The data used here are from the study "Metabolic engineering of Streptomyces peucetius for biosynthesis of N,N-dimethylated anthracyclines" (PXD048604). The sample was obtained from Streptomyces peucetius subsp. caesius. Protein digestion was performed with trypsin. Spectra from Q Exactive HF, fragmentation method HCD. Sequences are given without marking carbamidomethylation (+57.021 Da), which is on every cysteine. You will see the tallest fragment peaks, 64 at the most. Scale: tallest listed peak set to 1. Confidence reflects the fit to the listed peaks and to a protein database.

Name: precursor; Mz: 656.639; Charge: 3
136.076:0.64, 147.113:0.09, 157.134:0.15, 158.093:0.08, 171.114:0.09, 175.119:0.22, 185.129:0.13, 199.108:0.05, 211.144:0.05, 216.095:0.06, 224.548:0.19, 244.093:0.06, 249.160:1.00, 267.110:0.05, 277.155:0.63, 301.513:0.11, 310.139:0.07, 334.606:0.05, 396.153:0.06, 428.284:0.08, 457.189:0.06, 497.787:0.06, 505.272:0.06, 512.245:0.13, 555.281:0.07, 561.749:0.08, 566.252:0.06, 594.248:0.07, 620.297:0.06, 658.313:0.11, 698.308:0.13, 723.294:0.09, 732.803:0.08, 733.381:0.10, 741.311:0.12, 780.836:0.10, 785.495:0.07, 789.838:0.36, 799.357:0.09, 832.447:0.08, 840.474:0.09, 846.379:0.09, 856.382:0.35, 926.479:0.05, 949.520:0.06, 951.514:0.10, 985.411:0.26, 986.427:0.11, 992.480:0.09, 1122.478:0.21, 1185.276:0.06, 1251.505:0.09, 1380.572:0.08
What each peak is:
  175.12 y1 +R
  512.25 y4 +SYS
  698.31 y6 +GE
  799.36 y7 +T
  856.38 y8 +G
  985.41 y9 +E
  1122.48 y10 +H
  561.75 y10++
  1251.51 y11 +E
  1380.57 y12 +E
  741.31 y13++ +T
  789.84 y14++ +P
  846.38 y15++ +L
  277.16 b2 +IY
  158.09 y1-NH3
  732.80 y13-NH3++
  780.84 y14-H2O++
  249.16 a2
  171.11 int(PT-CO)
  199.11 int(PT)
  211.14 int(LP)
  267.11 int(EH)
  396.15 int(EEH)
  594.25 int(PTEEH)
  723.29 int(PTEEHE)
  136.08 immonium Y
Peptide: IYLPTEEHEGTGESYSR 70%; or LYLPTEEHEGTGESYSR 25%
The I/L forms fit the peaks equally well.
Measured neutral mass: 1966.895 Da